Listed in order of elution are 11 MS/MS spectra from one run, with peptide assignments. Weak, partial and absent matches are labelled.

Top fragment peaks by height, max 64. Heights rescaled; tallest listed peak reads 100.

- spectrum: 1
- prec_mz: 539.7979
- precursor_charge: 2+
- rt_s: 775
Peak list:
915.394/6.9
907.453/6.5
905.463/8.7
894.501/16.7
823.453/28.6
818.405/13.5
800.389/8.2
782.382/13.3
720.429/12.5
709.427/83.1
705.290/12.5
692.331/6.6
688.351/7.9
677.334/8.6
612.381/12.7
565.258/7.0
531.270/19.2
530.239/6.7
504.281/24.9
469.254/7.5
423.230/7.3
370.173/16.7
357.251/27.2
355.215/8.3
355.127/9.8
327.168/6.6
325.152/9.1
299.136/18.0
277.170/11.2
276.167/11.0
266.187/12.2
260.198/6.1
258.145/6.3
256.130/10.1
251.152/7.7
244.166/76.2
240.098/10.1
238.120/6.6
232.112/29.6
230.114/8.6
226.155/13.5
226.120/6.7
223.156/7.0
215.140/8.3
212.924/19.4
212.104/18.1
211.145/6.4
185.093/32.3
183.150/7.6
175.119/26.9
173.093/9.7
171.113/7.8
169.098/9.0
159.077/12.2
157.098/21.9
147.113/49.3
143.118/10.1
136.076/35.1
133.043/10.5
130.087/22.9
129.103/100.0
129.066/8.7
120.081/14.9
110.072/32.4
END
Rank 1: AP[Oxidation]ANPPTGPLK
Match confidence: 90%
Other contenders: none close
Chemical formula: C48H79N13O15; Theoretical neutral mass: 1077.5819 Da; Precursor mass error: -0.6 ppm; Precursor neutral mass: 1077.581 Da
Peak assignments: 129.10 (y1-18), 130.09 (y1-17), 147.11 (y1), 157.10 (a2), 185.09 (b2), 238.12 (b3-18), 256.13 (b3), 260.20 (y2), 299.14 (P[Oxidation]AN internal), 355.22 (y7(2+)), 357.25 (y3), 370.17 (b4), 504.28 (y10(2+)), 709.43 (y7), 894.50 (y9)

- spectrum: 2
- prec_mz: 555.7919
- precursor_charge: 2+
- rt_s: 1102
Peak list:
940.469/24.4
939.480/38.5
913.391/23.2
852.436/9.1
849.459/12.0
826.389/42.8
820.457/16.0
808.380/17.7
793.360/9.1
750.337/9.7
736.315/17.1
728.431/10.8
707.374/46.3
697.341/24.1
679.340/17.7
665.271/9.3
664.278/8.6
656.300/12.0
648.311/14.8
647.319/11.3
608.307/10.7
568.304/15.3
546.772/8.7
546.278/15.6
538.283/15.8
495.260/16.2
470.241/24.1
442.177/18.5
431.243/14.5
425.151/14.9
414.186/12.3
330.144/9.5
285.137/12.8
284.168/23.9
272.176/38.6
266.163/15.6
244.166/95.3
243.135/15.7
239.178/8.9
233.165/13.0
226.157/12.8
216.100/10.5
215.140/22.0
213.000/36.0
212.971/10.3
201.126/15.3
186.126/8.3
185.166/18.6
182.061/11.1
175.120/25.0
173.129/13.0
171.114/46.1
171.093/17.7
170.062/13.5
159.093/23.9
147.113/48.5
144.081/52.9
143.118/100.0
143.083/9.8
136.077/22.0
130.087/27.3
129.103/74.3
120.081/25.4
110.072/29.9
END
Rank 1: GLLEEHFHK isolated at M+1
Match confidence: 99%
Other contenders: none close
Chemical formula: C51H76N14O14; Theoretical neutral mass: 1108.5665 Da; Precursor neutral mass: 1109.569 Da (M+1 peak)
Peak assignments: 110.07 (immonium H), 120.08 (immonium F), 129.10 (y1-18), 130.09 (y1-17), 143.12 (a2), 147.11 (y1), 171.11 (b2), 266.16 (y2-18), 284.17 (y2), 431.24 (y3), 470.24 (y7(2+)), 546.28 (precursor-18(2+)), 546.77 (precursor-17(2+)), 568.30 (y4), 679.34 (b6), 697.34 (y5), 808.38 (y6-18), 826.39 (y6), 939.48 (y7)

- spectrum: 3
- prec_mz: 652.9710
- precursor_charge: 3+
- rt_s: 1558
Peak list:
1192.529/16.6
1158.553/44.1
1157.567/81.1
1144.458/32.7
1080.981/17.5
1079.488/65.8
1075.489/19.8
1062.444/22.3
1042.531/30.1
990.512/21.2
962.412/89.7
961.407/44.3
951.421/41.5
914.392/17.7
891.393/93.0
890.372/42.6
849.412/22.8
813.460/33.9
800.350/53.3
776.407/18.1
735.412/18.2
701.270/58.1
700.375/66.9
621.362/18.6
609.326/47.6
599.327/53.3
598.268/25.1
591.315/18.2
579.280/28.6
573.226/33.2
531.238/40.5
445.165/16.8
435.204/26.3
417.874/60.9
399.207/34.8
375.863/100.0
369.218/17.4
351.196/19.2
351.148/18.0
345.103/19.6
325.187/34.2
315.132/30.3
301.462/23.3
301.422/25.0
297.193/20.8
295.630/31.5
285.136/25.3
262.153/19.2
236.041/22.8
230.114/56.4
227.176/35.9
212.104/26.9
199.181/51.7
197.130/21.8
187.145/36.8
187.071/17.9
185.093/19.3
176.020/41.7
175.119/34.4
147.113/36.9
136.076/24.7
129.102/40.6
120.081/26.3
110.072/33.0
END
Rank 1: HFC[Carbamidomethyl]QQVN[Deamidated]GGDLTSIHSR
Match confidence: 90%
Other contenders: none close
Chemical formula: C81H125N27O28S; Theoretical neutral mass: 1955.8908 Da; Precursor mass error: +0.2 ppm; Precursor neutral mass: 1955.891 Da
Peak assignments: 110.07 (immonium H), 120.08 (immonium F), 175.12 (y1), 262.15 (y2), 285.14 (b2), 345.10 (N[Deamidated]GGD internal), 351.15 (b5(2+)), 399.21 (y3), 445.17 (b3), 573.23 (b4), 579.28 (y11(2+)), 599.33 (y5), 700.38 (y6), 701.27 (b5), 800.35 (b6), 813.46 (y7), 1042.53 (y10), 1144.46 (b10), 1157.57 (y11)

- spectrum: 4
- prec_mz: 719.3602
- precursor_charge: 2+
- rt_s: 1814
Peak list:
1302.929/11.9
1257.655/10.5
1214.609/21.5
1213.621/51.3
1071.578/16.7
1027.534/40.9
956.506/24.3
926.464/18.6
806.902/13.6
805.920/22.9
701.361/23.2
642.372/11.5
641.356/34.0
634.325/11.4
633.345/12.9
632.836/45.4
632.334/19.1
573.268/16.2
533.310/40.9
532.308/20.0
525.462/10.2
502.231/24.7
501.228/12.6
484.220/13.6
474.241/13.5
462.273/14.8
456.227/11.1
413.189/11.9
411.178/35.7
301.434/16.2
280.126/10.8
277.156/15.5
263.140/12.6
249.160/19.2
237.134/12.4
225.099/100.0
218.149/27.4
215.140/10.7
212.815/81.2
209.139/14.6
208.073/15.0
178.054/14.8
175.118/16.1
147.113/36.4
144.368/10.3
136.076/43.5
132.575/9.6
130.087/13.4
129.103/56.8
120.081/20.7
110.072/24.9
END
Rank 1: SHWADLSPGSGPVK
Match confidence: 90%
Other contenders: none close
Chemical formula: C64H96N18O20; Theoretical neutral mass: 1436.7048 Da; Precursor mass error: +0.7 ppm; Precursor neutral mass: 1436.706 Da; Termini: one end was not made by the enzyme
Peak assignments: 110.07 (immonium H), 129.10 (y1-18), 130.09 (y1-17), 147.11 (y1), 225.10 (b2), 411.18 (b3), 641.36 (y7), 956.51 (y10), 1027.53 (y11), 1213.62 (y12)

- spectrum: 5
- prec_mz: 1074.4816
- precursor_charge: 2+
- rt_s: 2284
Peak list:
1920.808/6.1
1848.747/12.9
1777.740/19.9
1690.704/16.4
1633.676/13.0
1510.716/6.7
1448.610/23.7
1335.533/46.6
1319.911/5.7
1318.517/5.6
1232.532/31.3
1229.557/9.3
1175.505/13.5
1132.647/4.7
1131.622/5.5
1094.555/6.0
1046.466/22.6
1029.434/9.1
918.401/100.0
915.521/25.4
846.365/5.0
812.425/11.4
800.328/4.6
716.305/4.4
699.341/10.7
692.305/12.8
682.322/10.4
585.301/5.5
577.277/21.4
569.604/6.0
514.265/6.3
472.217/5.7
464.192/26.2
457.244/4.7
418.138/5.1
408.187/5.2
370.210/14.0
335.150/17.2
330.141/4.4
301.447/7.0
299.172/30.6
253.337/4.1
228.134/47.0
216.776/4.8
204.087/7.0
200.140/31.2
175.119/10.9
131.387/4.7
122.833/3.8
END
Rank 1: NIAASGGQIC[Carbamidomethyl]EQPEDIEC[Carbamidomethyl]R isolated at M+1
Match confidence: 99%
Other contenders: none close
Chemical formula: C85H139N27O34S2; Theoretical neutral mass: 2145.9419 Da; Precursor neutral mass: 2146.949 Da (M+1 peak)
Peak assignments: 175.12 (y1), 200.14 (a2), 228.13 (b2), 299.17 (b3), 330.14 (SGGQ internal), 335.15 (y2), 370.21 (b4), 418.14 (C[Carbamidomethyl]EQ internal), 457.24 (b5), 464.19 (y3), 514.27 (b6), 577.28 (y4), 682.32 (b8-17), 692.31 (y5), 699.34 (b8), 716.31 (y11-17(2+)), 812.43 (b9), 918.40 (y7), 1029.43 (y8-17), 1046.47 (y8), 1175.51 (y9), 1229.56 (b12), 1318.52 (y10-17), 1335.53 (y10), 1448.61 (y11), 1633.68 (y13), 1690.70 (y14), 1777.74 (y15)

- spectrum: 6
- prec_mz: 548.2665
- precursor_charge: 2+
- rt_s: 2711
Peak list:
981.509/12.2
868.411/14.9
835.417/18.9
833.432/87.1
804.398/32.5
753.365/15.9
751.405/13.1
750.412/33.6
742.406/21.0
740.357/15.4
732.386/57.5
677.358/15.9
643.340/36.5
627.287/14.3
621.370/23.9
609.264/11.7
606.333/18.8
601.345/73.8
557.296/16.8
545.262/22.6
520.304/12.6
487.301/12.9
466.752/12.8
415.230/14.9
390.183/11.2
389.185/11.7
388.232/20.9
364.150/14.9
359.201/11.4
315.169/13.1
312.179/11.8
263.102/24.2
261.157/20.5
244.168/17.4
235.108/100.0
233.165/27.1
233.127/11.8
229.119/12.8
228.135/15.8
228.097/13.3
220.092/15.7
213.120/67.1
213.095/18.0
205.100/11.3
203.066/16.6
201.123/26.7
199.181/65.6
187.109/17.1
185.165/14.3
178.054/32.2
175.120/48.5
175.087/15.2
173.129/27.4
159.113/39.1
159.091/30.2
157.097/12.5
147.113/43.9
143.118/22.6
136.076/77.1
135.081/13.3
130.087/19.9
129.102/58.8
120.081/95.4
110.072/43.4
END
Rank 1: DFTMNVNVR
Match confidence: 99%
Other contenders: none close
Chemical formula: C46H74N14O15S; Theoretical neutral mass: 1094.5179 Da; Precursor mass error: +0.5 ppm; Precursor neutral mass: 1094.518 Da; Termini: one end was not made by the enzyme
Peak assignments: 120.08 (immonium F), 175.12 (y1), 235.11 (a2), 263.10 (b2), 364.15 (b3), 388.23 (y3), 487.30 (y4), 601.35 (y5), 732.39 (y6), 833.43 (y7)

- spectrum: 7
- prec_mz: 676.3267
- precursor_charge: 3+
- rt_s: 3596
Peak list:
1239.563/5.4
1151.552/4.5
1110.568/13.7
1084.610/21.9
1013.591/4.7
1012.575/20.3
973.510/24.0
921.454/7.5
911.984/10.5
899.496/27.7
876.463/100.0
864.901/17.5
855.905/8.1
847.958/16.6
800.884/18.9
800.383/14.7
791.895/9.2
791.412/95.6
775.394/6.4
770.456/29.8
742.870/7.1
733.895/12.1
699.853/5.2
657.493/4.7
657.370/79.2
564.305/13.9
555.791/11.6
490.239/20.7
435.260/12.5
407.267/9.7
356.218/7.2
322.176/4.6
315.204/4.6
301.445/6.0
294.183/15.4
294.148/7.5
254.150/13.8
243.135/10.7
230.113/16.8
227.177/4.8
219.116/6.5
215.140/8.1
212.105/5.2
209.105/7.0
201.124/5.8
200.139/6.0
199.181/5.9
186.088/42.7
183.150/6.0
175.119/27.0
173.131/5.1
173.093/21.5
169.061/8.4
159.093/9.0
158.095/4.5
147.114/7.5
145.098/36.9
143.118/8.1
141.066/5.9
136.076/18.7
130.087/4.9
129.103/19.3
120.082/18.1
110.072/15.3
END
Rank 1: ANIEDSTWHGEALLPW[Dioxidation]R
Match confidence: 85%
Other contenders: something else - 15%
Chemical formula: C90H131N25O29; Theoretical neutral mass: 2025.9545 Da; Precursor mass error: +1.9 ppm; Precursor neutral mass: 2025.958 Da
Peak assignments: 110.07 (immonium H), 158.10 (a2), 159.09 (immonium W), 169.06 (b2-17), 175.12 (y1), 186.09 (b2), 490.24 (y3), 555.79 (y9(2+)), 742.87 (y12(2+)), 800.38 (y13(2+)), 800.88 (y13(2+) isotope), 855.91 (y14-18(2+)), 864.90 (y14(2+)), 921.45 (y15(2+)), 973.51 (y8), 1110.57 (y9)

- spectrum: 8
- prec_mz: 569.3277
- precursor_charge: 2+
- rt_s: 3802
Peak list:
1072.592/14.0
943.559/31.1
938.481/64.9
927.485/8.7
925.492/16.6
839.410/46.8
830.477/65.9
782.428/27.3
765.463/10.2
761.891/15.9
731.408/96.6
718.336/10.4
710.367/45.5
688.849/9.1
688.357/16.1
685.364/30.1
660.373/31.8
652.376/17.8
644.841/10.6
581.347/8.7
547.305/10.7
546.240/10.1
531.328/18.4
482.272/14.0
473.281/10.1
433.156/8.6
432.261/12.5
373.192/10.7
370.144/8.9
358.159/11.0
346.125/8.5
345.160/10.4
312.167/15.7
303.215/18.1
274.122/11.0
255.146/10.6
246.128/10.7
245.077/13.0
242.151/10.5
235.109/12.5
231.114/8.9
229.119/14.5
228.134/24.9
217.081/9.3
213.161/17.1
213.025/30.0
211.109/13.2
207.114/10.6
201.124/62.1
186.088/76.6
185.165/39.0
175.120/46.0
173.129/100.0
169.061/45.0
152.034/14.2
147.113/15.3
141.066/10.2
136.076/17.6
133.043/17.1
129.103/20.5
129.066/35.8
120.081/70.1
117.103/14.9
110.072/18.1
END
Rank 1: VLC[Carbamidomethyl]LAVAVGHV
Match confidence: 90%
Other contenders: none close
Chemical formula: C51H88N14O13S; Theoretical neutral mass: 1136.6376 Da; Precursor mass error: +2.9 ppm; Precursor neutral mass: 1136.641 Da; Termini: one end was not made by the enzyme
Peak assignments: 110.07 (immonium H), 133.04 (immonium C(cam)), 185.17 (a2), 213.16 (b2), 255.15 (y2), 312.17 (y3), 373.19 (b3), 482.27 (y5), 581.35 (y6), 652.38 (y7), 765.46 (y8), 925.49 (y9)

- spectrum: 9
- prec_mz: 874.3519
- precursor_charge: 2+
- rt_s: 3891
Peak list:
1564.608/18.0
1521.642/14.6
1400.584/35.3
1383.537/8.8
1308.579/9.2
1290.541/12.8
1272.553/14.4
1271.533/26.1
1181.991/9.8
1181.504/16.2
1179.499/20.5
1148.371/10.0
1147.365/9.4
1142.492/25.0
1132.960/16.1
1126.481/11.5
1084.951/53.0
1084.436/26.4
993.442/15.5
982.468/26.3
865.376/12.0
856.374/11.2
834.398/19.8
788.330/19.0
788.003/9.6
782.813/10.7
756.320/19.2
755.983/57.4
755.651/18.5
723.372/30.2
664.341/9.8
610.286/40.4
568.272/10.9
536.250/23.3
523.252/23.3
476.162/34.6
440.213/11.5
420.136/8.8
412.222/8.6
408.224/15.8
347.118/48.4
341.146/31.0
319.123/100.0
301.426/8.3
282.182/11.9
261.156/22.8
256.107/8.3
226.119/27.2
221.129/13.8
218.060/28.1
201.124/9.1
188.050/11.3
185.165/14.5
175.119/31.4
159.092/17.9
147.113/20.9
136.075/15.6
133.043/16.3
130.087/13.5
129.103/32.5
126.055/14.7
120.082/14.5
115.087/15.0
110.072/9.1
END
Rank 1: C[Carbamidomethyl]WEEC[Carbamidomethyl]MQLSDFNK isolated at M+1
Match confidence: 99%
Other contenders: none close
Chemical formula: C73H107N19O25S3; Theoretical neutral mass: 1745.6848 Da; Precursor neutral mass: 1746.689 Da (M+1 peak)
Peak assignments: 120.08 (immonium F), 129.10 (y1-18), 130.09 (y1-17), 133.04 (a1), 147.11 (y1), 159.09 (immonium W), 201.12 (LS internal), 261.16 (y2), 319.12 (a2), 347.12 (b2), 408.22 (y3), 420.14 (C[Carbamidomethyl]MQ internal), 476.16 (b3), 523.25 (y4), 610.29 (y5), 723.37 (y6), 834.40 (y7-17), 982.47 (y8), 1142.49 (y9), 1271.53 (y10), 1400.58 (y11)

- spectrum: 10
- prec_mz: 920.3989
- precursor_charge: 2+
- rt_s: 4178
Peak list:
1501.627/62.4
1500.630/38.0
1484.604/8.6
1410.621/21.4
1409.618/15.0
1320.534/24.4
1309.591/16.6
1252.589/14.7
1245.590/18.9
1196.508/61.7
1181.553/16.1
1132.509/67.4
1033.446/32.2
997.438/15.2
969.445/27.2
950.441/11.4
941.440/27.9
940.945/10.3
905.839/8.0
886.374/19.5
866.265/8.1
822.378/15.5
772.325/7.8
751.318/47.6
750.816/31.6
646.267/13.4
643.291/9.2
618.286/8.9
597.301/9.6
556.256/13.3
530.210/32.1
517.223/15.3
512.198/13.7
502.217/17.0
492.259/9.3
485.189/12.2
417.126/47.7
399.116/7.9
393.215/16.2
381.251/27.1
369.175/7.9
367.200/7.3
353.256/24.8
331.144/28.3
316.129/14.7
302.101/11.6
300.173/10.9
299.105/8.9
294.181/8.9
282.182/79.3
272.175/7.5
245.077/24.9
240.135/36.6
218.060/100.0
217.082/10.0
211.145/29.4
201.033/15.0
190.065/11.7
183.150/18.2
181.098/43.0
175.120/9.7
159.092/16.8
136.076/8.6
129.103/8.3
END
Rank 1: DEGDLIYFNTDYAM[Oxidation]R isolated at M+1
Match confidence: 99%
Other contenders: none close
Chemical formula: C80H115N19O29S; Theoretical neutral mass: 1837.7829 Da; Precursor neutral mass: 1838.783 Da (M+1 peak)
Peak assignments: 136.08 (immonium Y), 175.12 (y1), 217.08 (a2), 245.08 (b2), 302.10 (b3), 399.12 (b4-18), 417.13 (b4), 492.26 (y4-64), 502.22 (a5), 512.20 (b5-18), 517.22 (y8(2+)), 530.21 (b5), 556.26 (y4), 643.29 (b6), 772.33 (y6), 822.38 (y7-64), 886.37 (y7), 969.45 (y8-64), 1033.45 (y8), 1132.51 (y9-64), 1196.51 (y9), 1245.59 (y10-64), 1309.59 (y10), 1500.63 (b13-17), 1501.63 (b13-17 isotope)

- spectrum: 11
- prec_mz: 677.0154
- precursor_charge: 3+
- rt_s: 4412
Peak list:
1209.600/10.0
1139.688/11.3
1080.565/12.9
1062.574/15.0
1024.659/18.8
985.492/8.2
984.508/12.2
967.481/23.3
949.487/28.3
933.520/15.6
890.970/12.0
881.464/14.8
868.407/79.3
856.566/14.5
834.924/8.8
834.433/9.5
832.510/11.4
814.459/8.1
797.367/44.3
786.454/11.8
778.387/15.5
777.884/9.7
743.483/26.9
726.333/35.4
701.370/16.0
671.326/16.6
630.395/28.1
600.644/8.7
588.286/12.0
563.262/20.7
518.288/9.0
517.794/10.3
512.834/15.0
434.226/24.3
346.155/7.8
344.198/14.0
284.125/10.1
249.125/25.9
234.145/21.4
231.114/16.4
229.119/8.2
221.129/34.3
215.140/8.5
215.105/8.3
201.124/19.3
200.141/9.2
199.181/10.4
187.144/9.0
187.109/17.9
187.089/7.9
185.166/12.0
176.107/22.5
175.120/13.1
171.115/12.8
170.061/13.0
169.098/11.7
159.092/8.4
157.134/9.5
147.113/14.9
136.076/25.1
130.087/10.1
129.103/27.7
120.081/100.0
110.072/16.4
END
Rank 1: FTLLC[Carbamidomethyl]K[Carbamidomethyl]ELVAAYEAESK
Match confidence: 80%
Other contenders: FTLLC[Carbamidomethyl]KE[Carbamidomethyl]LVAAYEAESK - 10%
Localization is not certain.
Precursor neutral mass: 2028.024 Da
Peak assignments for the leading candidate: 120.08 (immonium F), 129.10 (y1-18), 130.09 (y1-17), 136.08 (immonium Y), 147.11 (y1), 171.12 (VA internal), 187.14 (TL-28 internal), 215.14 (TL internal), 221.13 (a2), 231.11 (b2-18), 234.15 (y2), 249.13 (b2), 344.20 (b3-18), 346.16 (y3-17), 434.23 (y4), 563.26 (y5), 588.29 (LC[Carbamidomethyl]K[Carbamidomethyl]E internal), 726.33 (y6), 777.88 (y13(2+)), 778.39 (y13(2+) isotope), 797.37 (y7), 834.43 (y14(2+)), 868.41 (y8), 890.97 (y15(2+)), 949.49 (b7), 967.48 (y9), 1062.57 (b8), 1080.57 (y10), 1209.60 (y11)

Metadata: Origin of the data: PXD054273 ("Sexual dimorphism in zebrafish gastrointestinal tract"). Sample species: Danio rerio. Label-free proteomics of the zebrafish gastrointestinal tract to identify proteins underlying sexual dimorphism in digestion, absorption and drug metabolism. Peptides were produced with trypsin as the protease. Fragmentation: HCD; instrument: Q Exactive HF.